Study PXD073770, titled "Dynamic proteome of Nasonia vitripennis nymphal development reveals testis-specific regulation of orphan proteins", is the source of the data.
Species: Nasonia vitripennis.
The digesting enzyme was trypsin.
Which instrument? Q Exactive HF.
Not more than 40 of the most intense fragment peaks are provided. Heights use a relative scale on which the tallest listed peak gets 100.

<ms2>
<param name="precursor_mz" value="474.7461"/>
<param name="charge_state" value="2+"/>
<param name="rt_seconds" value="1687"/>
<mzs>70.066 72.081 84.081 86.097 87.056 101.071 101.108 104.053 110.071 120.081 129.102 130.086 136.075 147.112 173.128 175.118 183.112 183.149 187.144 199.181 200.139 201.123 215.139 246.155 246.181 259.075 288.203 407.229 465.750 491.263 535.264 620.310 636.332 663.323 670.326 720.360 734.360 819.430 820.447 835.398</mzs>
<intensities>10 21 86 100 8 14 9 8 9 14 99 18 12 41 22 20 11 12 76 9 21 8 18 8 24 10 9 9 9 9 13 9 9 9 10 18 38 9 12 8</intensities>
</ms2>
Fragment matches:
m/z 84.081: immonium K-NH3
m/z 86.097: immonium L/I
m/z 101.071: immonium Q
m/z 101.108: immonium K
m/z 129.102: y1-H2O
m/z 130.086: y1-NH3
m/z 147.112: y1
m/z 173.128: a2
m/z 183.112: b2-H2O
m/z 201.123: b2
m/z 491.263: y4
m/z 620.310: y5
m/z 835.398: y7
Leading candidate: LSQEAAW[Oxidation]K (confidence 0.70)
Neutral mass: 947.478 Da